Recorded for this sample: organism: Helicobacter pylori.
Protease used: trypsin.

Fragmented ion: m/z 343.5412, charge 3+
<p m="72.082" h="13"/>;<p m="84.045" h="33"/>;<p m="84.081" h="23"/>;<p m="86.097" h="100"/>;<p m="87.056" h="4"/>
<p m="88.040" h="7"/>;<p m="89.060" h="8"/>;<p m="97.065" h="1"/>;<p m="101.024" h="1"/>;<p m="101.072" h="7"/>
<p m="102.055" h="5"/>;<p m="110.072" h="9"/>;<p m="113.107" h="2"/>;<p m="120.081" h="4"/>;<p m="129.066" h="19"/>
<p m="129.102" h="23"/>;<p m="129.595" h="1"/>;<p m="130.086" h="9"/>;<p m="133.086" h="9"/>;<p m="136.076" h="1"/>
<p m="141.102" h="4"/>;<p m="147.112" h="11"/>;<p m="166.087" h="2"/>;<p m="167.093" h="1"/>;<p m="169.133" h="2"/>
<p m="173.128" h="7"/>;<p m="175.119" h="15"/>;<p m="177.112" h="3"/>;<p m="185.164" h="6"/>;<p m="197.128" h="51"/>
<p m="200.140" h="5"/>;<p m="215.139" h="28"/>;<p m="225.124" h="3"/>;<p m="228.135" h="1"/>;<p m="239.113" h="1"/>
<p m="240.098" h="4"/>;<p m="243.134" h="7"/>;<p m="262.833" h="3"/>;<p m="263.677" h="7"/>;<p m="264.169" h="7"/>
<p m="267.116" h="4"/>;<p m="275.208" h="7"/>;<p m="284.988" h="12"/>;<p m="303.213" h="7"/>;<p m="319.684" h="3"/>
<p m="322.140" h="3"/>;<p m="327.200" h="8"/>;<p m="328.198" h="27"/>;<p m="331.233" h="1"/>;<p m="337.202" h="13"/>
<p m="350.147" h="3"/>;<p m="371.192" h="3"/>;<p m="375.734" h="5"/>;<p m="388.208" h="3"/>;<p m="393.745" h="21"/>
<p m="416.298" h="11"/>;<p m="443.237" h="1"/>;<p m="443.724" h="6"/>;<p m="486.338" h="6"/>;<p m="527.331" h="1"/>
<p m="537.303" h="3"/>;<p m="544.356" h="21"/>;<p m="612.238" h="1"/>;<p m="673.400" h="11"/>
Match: EILEQIKR [near certain, 99%]
Formula: C45H81N13O14; Theoretical neutral mass: 1027.6026 Da; Error: -0.8 ppm; Neutral mass: 1027.602 Da; Stretches of unproven order: E1-I2
Peak labels: [(84.045, "Imm-E-H2O"), (84.081, "Imm-K-NH3"), (86.097, "Imm-L/I"), (101.072, "Imm-Q"), (102.055, "a1"), (175.119, "y1"), (200.140, "y3-NH3 2+"), (215.139, "a2"), (225.124, "b2-H2O"), (243.134, "b2"), (262.833, "y6 3+"), (264.169, "y4-NH3 2+"), (303.213, "y2"), (328.198, "y5-H2O 2+"), (337.202, "y5 2+"), (371.192, "internal LEQ"), (393.745, "y6 2+"), (416.298, "y3"), (527.331, "y4-NH3"), (544.356, "y4"), (673.400, "y5")]